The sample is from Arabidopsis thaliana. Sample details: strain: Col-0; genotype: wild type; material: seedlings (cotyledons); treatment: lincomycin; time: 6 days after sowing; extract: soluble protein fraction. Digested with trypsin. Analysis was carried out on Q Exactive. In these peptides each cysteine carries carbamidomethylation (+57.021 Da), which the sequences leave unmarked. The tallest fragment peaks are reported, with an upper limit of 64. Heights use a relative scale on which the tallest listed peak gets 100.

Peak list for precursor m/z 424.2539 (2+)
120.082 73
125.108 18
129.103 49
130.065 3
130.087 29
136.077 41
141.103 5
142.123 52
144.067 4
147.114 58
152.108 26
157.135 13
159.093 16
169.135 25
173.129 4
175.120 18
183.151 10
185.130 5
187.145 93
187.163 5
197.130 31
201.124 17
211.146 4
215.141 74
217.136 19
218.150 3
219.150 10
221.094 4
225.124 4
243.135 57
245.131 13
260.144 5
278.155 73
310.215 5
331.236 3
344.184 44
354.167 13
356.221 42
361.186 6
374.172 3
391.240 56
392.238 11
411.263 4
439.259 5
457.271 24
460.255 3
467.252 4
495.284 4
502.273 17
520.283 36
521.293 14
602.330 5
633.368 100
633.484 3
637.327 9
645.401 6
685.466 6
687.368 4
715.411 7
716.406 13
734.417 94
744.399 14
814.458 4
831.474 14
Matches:
1) LTLELMK, good
Molecular formula: C38H70N8O11S | Intensity explained: 63% | Cleavages seen: 6 of 6 | Neutral mass: 846.493 Da
Assigned peaks: y1-H2O (129.10), y1-NH3 (130.09), y1 (147.11), a2 (187.15), b2-H2O (197.13), b2 (215.14), internal LE-H2O (225.12), internal LE (243.14), y2-H2O (260.14), y2 (278.16), b3-H2O (310.22), internal TLE (344.18), internal LEL (356.22), y3 (391.24), b4-H2O (439.26), b4 (457.27), y4-H2O (502.27), y4 (520.28), y5 (633.37), y6-H2O (716.41), y6 (734.42)